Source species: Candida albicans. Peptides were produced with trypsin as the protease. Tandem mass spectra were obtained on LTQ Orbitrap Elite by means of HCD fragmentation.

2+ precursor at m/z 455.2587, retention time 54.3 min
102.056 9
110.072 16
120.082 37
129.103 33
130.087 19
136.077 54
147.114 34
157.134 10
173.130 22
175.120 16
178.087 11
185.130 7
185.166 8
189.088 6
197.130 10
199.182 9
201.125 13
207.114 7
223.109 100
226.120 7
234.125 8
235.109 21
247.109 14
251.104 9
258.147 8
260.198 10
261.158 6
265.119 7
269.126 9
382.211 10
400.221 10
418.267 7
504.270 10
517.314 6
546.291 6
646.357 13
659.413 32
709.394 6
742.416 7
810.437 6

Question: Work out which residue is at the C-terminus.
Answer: It is lysine (K).

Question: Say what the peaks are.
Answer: {"y1-H2O": 129.103, "y1-NH3": 130.087, "Y immonium": 136.077, "y1": 147.114, "internal AL-CO": 157.134, "internal AL": 185.130, "y4-NH3++": 201.125, "a2": 223.109, "b2": 251.104, "y2": 260.198, "y4": 418.267, "y7": 659.413}

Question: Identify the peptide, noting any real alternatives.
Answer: SYGALSAIK
Match confidence: almost certain, 99%

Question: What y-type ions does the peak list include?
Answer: y1, y2, y4 and y7.

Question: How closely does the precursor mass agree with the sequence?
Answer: Since the calculated m/z is 455.2556, the error works out to +6.7 ppm.

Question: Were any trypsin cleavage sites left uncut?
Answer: No missed cleavages.

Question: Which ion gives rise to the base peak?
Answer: Assignment for m/z 223.109: a2, i.e. the first 2 residues (SY), charge 1+, minus CO.